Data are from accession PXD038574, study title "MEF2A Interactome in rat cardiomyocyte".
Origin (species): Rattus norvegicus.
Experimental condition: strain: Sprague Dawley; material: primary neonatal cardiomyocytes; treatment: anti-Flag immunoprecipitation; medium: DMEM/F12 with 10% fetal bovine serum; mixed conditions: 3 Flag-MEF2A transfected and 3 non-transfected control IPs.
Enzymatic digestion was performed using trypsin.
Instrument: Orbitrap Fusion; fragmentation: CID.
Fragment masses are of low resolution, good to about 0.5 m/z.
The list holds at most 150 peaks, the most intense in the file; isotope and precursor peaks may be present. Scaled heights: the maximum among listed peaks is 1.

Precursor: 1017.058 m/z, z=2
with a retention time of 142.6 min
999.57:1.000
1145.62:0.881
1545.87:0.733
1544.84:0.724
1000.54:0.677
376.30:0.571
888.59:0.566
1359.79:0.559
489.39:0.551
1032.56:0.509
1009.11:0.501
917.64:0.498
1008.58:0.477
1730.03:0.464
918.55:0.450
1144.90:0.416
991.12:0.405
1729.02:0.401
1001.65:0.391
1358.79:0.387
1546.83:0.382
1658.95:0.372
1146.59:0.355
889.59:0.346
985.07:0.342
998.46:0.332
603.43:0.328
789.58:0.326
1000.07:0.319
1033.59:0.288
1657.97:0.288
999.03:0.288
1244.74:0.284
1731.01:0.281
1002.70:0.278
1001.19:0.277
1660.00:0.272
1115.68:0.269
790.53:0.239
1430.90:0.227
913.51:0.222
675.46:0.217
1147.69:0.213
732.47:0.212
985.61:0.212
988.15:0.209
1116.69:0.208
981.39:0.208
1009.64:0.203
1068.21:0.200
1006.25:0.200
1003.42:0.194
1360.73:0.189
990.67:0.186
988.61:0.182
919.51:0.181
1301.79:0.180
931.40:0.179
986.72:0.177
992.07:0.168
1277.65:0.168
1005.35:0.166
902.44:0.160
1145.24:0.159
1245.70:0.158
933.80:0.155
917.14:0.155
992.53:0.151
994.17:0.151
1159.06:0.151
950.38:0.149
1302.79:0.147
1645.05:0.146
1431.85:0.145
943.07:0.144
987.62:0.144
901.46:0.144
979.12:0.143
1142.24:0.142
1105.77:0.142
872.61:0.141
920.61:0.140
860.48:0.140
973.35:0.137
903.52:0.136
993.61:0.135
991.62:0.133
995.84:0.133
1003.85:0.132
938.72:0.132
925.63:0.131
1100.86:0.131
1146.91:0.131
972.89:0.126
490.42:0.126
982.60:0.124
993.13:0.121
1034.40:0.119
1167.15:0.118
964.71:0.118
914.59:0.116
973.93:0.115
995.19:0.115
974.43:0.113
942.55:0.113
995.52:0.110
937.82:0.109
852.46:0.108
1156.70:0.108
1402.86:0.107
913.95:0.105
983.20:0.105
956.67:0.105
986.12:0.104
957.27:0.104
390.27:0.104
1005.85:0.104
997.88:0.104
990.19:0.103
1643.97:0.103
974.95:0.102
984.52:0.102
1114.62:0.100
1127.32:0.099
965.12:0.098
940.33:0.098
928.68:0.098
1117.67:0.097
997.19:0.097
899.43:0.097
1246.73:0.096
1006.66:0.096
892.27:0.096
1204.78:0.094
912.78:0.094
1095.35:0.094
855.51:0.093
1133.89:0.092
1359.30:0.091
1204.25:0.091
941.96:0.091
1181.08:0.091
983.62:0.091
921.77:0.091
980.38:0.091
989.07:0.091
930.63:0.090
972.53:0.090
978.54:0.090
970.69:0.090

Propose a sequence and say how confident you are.
[iTRAQ8plex]-AIWNVINWENVSQR
Certainty: near certain, 99%
Alternatives: none in contention

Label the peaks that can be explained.
390.27 y3 +SQR
603.43 y5 +NV
732.47 y6 +E
918.55 y7 +W
1032.56 y8 +N
1145.62 y9 +I
1244.74 y10 +V
1358.79 y11 +N
1544.84 y12 +W
1657.97 y13 +I
376.30 b1 +[iTRAQ8plex]-A
675.46 b3 +IW
789.58 b4 +N
888.59 b5 +V
1115.68 b7 +IN
1301.79 b8 +W
1430.90 b9 +E
1643.97 b11 +NV
901.46 y7-NH3
489.39 b2 or y4
889.59 b5 iso1
919.51 y7 iso1
1033.59 y8 iso1
1116.69 b7 iso1
1146.59 y9 iso1
1245.70 y10 iso1
1302.79 b8 iso1
1431.85 b9 iso1
1545.87 y12 iso1

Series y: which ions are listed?
y3, y5, y6, y7, y8, y9, y10, y11, y12 and y13.

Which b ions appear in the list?
b1, b3, b4, b5, b7, b8, b9 and b11.

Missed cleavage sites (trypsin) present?
Missed sites: 0.